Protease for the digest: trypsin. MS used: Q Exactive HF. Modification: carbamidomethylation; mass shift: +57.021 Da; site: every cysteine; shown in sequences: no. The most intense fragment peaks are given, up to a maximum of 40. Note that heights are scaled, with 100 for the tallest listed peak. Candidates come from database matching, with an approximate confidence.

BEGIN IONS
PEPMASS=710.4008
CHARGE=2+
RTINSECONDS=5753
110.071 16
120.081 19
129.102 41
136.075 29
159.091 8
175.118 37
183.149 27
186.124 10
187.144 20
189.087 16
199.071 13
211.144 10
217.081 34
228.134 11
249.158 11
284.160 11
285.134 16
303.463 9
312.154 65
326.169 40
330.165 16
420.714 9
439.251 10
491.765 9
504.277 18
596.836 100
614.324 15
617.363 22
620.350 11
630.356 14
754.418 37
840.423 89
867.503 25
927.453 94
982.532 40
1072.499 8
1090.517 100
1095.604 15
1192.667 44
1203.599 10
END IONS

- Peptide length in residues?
  It contains 13 residues.

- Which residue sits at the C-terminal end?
  Arginine [R].

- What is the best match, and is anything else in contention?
  AGVPIDIHLTLDR - 99%

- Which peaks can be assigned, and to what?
  175.12: y1
504.28: y4
617.36: y5
754.42: y6
867.50: y7
982.53: y8
491.77: y8^2
1095.60: y9
1192.67: y10
596.84: y10^2
228.13: b3
326.17: int PID
439.25: int PIDI
110.07: imm. H
Another precursor seems to contribute: DTIYSPEYLYR (2+), giving b2 217.08, b3 330.17, y6 840.42, y7 927.45, y8 1090.52, y9 1203.60